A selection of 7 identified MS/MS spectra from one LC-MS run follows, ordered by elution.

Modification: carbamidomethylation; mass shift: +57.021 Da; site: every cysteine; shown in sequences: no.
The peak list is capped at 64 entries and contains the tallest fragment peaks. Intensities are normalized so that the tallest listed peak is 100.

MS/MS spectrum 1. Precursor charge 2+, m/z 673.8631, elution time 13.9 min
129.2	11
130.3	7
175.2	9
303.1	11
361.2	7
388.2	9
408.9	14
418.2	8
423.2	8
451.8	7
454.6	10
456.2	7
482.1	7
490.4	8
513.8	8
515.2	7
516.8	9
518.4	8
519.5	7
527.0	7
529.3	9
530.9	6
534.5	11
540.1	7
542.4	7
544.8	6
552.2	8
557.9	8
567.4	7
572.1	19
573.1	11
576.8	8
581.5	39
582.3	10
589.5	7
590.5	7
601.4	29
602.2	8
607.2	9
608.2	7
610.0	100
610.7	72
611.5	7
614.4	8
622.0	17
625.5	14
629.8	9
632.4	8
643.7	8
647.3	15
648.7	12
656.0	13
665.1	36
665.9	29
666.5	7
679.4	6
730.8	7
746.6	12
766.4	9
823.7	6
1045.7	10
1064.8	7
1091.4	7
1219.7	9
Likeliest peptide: KGPGNFVSAADRK (almost certain, 99%)
Formula: C58H95N19O18; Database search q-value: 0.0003
Interpreted peaks:
129.2,y1-H2O
303.1,y2
418.2,y3
542.4,y5-H2O
581.5,y11++
601.4,b6
602.2,b6 iso1
610.0,y12++
647.3,y6
665.1,prec-H2O++
746.6,y7
1064.8,y10

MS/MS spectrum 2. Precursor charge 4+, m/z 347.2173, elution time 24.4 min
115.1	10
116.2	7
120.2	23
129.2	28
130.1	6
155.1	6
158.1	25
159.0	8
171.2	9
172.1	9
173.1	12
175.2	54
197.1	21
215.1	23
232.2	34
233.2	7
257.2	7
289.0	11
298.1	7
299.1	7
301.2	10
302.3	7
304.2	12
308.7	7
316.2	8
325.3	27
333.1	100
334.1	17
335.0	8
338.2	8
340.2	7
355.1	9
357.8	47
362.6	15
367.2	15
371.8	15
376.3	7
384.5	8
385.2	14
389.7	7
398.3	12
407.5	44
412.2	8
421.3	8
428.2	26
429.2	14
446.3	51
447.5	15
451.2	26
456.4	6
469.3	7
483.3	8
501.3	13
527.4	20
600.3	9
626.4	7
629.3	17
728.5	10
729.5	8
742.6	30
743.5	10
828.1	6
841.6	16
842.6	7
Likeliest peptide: IKKGDTVVVLTGR (almost certain, 99%)
Formula: C61H112N18O18; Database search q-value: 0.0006
Interpreted peaks:
175.2,y1
232.2,y2
316.2,y3-NH3
333.1,y3
371.8,b7++
421.3,b8++
446.3,y4
527.4,b10++ or y5-H2O
742.6,b7
841.6,b8
842.6,b8 iso1

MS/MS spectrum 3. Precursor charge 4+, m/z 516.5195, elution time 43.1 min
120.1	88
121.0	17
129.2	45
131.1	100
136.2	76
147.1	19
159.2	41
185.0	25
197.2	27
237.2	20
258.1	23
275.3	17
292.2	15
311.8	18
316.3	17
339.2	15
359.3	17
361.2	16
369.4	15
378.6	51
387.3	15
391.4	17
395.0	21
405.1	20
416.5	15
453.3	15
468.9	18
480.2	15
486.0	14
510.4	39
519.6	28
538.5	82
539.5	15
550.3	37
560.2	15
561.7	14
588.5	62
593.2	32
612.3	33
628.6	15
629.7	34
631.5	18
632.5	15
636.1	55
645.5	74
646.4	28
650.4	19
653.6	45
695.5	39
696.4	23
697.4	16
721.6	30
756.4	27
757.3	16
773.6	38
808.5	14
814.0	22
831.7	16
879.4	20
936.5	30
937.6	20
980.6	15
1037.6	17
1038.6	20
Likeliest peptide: SAAAHGAELAFTYQGEALKK (almost certain, 99%)
Formula: C92H143N25O29; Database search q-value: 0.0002
Interpreted peaks:
120.1,imm. F
129.2,y1-H2O
131.1,a2
136.2,imm. Y
147.1,y1
159.2,b2
275.3,y2
387.3,y7++
405.1,b9++
468.9,y8++
519.6,y9++
588.5,y5
593.2,y10++
612.3,y17+++
628.6,y11++
636.1,y18+++
645.5,y6
646.4,y6 iso1
695.5,b8
773.6,y7
808.5,b9
936.5,y8
937.6,y8 iso1
1037.6,y9

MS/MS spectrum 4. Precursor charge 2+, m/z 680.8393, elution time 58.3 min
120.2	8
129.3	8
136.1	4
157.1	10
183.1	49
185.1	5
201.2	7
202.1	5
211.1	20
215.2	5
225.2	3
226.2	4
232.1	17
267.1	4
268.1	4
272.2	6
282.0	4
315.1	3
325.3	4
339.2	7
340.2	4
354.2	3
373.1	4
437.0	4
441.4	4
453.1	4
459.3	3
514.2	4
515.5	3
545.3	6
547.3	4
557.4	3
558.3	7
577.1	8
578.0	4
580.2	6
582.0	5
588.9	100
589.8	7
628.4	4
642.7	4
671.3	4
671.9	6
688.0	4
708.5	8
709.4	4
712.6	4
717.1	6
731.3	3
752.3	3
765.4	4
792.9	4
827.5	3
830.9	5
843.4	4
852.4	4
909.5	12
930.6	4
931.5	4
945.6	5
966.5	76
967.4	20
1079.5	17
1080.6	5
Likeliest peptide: AIPLGGGSMMVDGR (almost certain, 99%)
Formula: C56H97N17O18S2; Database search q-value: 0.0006
Interpreted peaks:
157.1,a2 or y1-H2O
185.1,b2
215.2,y2-NH3
232.1,y2
588.9,y12++
708.5,y6
709.4,y6 iso1
852.4,y8
909.5,y9
966.5,y10
967.4,y10 iso1
1079.5,y11
1080.6,y11 iso1

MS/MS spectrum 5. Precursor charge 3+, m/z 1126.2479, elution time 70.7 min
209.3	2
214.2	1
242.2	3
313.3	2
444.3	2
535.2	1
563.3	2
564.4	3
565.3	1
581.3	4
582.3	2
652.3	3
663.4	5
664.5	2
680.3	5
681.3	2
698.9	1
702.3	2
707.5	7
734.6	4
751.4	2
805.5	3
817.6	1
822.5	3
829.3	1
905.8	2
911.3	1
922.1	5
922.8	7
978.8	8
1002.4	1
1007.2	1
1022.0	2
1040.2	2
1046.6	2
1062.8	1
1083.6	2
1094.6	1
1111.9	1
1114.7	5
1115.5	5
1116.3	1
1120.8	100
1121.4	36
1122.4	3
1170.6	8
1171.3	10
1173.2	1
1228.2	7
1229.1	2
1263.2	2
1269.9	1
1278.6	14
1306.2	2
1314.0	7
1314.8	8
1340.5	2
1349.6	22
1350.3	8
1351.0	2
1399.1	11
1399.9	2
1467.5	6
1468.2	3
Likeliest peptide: QIAMHVAATNPTALDASGVDQAVVERESNILR (highly likely, 90%)
Formula: C142H238N44O49S; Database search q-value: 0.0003
Interpreted peaks:
242.2,b2
313.3,b3
564.4,b5-NH3
565.3,b5-NH3 iso1
581.3,b5
582.3,b5 iso1
652.3,a6
663.4,b6-NH3
664.5,b6-NH3 iso1
680.3,b6
681.3,b6 iso1
707.5,y12++
822.5,b8
922.1,y17++
978.8,y28+++
1046.6,b21++
1115.5,y9
1116.3,y9 iso1
1170.6,y22++
1278.6,y24++ or a13
1314.0,y25++
1314.8,b26-H2O++
1349.6,y26++
1399.1,y27++
1467.5,y28++

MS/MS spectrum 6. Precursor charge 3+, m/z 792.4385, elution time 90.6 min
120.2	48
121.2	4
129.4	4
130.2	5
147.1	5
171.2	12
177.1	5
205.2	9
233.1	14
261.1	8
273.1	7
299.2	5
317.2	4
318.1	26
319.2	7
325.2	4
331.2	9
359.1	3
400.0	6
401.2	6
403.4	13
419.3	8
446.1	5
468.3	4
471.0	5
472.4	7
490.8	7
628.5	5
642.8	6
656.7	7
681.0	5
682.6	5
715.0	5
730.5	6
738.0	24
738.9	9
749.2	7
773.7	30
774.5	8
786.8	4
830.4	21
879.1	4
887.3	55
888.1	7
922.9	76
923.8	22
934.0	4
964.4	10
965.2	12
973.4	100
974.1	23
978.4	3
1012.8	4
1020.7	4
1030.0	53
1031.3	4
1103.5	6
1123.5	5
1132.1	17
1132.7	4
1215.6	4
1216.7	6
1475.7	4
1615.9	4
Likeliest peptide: IGFLTANLAYGLERPELADALK (almost certain, 99%)
Formula: C109H175N27O32; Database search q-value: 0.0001
Interpreted peaks:
120.2,imm. F
147.1,y1
171.2,b2
318.1,b3
331.2,y3
446.1,y4
682.6,b13++
738.0,y13++
773.7,y14++
830.4,b8
887.3,y16++
922.9,y17++
964.4,y18-NH3++ or y18-H2O++
973.4,y18++
1030.0,y19++
1132.1,y21++
1216.7,b12-H2O

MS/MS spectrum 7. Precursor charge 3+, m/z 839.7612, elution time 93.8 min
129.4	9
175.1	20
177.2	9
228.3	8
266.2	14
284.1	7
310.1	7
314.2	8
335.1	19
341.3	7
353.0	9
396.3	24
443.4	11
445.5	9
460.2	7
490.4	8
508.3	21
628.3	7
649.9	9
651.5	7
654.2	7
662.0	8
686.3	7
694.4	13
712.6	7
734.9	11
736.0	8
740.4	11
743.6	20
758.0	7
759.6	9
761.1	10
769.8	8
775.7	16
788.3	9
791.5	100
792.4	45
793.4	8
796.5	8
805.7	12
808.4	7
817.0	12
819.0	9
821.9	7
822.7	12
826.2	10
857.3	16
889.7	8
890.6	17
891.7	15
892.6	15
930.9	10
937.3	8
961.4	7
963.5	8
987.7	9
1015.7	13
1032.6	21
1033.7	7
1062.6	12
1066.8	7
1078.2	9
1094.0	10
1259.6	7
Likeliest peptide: LTLDGFGALGSPPASATAVPADFADR (highly likely, 90%)
Formula: C112H173N29O37; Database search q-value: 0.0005
Interpreted peaks:
175.1,y1
396.3,y7++
443.4,b4
490.4,y4-H2O
508.3,y4
694.4,y6
743.6,y15++
791.5,y7
792.4,y7 iso1
805.7,b18-H2O++
890.6,y8
961.4,y9
1032.6,b11
1033.7,b11 iso1
1062.6,y10

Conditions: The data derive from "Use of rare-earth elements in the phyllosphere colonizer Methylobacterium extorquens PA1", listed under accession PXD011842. Organism of origin: Methylorubrum extorquens PA1. Sample details: strain: PA1; material: bacterial cells. The digesting enzyme was trypsin. Instrument: Orbitrap Fusion, HCD. Low-resolution MS/MS; allow 0.5 m/z on fragment masses.